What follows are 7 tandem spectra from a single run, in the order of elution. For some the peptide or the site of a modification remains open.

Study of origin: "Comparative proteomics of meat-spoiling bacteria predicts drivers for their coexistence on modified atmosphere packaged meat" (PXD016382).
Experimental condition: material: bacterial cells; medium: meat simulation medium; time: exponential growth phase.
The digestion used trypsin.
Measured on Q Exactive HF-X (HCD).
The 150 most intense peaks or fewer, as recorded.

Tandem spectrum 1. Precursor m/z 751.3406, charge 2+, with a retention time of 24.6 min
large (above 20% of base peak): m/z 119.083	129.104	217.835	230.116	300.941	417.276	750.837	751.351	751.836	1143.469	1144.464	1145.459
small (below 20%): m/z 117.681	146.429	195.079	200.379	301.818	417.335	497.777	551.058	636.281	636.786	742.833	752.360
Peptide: unknown

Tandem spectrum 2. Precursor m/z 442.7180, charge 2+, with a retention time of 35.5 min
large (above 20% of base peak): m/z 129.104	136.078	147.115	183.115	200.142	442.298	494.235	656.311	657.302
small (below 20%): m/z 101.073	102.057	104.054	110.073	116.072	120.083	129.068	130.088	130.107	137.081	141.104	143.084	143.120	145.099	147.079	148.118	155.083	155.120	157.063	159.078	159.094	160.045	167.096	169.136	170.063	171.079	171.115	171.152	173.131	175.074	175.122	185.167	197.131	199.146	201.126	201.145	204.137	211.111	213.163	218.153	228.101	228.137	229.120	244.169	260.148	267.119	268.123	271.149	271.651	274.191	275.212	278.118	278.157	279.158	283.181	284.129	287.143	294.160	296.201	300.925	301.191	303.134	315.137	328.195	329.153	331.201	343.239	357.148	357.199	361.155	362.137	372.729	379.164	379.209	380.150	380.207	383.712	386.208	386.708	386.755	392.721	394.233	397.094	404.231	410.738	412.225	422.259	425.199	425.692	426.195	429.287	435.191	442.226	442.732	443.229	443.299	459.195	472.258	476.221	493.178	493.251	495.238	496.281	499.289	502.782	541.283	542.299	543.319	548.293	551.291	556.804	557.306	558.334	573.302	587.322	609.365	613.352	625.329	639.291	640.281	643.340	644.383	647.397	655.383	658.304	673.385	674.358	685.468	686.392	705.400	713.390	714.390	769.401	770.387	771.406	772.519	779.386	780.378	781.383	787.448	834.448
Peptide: not identified

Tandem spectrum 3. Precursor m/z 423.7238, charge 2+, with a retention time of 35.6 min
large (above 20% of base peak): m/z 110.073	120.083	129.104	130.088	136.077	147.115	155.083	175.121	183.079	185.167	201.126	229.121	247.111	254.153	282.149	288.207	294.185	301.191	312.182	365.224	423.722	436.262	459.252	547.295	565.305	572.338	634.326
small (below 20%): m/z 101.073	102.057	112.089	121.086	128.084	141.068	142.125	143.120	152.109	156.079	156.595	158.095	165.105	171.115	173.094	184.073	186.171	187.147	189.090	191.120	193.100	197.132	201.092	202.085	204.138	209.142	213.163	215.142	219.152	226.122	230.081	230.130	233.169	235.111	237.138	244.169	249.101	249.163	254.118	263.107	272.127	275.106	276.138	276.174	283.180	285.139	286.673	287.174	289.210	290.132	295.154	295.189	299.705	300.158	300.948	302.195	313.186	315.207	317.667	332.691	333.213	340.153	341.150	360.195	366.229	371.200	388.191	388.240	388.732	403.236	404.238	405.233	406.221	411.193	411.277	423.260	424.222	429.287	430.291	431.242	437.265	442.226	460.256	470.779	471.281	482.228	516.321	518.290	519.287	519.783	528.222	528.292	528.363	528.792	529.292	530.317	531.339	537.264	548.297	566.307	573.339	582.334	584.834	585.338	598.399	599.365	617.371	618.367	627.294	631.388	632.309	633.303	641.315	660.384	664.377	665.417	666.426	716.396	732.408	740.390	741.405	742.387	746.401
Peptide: NDTIDLR 85%
Explained intensity: 11%
Stretches of unproven order: N1-D2
Ion assignments: y1 (175.121); y2 (288.207); p²⁺ (423.722); y3 (403.236); y5 (617.371); p²⁺ iso1 (424.222); y1-NH3 (158.095); b2 (230.081); y4 (516.321); a2 (202.085); y5-H2O (599.365); imm(R-NH3) (112.089); y2 iso1 (289.210); y3 iso1 (404.238)

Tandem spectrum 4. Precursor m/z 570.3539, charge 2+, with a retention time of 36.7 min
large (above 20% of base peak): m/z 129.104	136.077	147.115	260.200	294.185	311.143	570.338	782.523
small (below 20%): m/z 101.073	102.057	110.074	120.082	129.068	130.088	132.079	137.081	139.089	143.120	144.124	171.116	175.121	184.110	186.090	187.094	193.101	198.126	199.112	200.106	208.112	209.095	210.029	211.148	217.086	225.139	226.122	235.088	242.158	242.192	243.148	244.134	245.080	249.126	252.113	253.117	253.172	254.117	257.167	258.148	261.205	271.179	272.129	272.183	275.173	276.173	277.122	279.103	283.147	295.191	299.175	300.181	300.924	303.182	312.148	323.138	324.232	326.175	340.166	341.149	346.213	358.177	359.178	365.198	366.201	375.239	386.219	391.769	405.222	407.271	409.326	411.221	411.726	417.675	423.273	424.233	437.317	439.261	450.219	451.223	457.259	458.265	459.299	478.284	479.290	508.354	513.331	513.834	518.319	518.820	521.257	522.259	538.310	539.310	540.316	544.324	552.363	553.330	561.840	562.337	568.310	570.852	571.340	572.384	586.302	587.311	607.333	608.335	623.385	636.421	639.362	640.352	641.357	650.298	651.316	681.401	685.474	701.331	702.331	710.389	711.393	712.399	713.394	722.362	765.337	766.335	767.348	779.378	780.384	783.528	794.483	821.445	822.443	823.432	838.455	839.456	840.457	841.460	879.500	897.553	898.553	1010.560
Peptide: none found

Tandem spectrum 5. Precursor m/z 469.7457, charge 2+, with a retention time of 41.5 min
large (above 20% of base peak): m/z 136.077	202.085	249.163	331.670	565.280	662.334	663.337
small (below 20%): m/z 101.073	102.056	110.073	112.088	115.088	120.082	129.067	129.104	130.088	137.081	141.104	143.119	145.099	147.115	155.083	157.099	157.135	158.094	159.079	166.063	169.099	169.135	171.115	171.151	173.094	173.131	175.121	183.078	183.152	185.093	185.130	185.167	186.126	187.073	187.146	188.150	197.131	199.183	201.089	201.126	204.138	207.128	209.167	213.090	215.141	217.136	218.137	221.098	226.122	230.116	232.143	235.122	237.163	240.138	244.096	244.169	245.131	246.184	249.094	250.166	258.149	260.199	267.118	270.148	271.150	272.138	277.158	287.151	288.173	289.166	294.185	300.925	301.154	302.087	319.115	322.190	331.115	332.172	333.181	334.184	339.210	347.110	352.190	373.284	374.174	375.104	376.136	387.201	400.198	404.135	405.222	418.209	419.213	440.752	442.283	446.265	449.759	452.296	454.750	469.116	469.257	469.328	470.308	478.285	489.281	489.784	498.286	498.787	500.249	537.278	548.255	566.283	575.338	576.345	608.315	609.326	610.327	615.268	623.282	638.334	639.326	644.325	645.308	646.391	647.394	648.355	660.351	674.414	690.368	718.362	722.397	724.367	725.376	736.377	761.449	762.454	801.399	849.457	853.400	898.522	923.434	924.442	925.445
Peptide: YIPFENR 85%
Explained intensity: 54%
Stretches of unproven order: Y1-I2
Ion assignments: y5 (662.334); a2 (249.163); y5²⁺ (331.670); imm(Y) (136.077); y4 (565.280); y5 iso1 (663.337); y3 (418.209); y2 (289.166); internal PF-CO (217.136); y5²⁺ iso1 (332.172); imm(F) (120.082); y1 (175.121); b2 (277.158); a2 iso1 (250.166); y4 iso1 (566.283); internal PF (245.131); y5-NH3 (645.308); imm(Y) iso1 (137.081); imm(E) (102.056); internal PFE (374.174); y2-NH3 (272.138); y3 iso1 (419.213); y5-H2O (644.325); imm(R-NH3) (112.088); y1-NH3 (158.094); internal EN (244.096); y4-NH3 (548.255); y3-H2O (400.198)
Likely interfering peptide: ISNVPHSSVDLLK (3+), giving y1 (147.115); b2 (201.126); y2 (260.199); y3 (373.284); b6 (648.355); y6 (674.414); y7 (761.449)

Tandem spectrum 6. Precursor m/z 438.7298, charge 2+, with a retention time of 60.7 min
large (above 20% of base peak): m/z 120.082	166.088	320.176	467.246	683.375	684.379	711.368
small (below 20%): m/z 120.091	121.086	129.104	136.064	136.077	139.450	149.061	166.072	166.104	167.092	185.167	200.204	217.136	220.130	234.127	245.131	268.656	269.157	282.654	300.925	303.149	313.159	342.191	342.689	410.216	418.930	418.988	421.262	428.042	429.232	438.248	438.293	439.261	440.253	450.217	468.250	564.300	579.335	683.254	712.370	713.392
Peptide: no reliable match

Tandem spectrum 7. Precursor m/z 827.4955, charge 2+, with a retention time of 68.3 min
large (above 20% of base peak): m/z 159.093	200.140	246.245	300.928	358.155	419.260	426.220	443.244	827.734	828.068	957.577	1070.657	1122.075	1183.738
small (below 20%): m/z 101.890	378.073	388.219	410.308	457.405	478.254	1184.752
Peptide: WNGLIIETLLISGPK 90%
Explained intensity: 36%
Stretches of unproven order: W1-G3, E7-I11, S12-K15
Ion assignments: y11 (1183.738); b3 (358.155); y10 (1070.657); imm(W) (159.093); y9 (957.577); y4 (388.219); y11 iso1 (1184.752)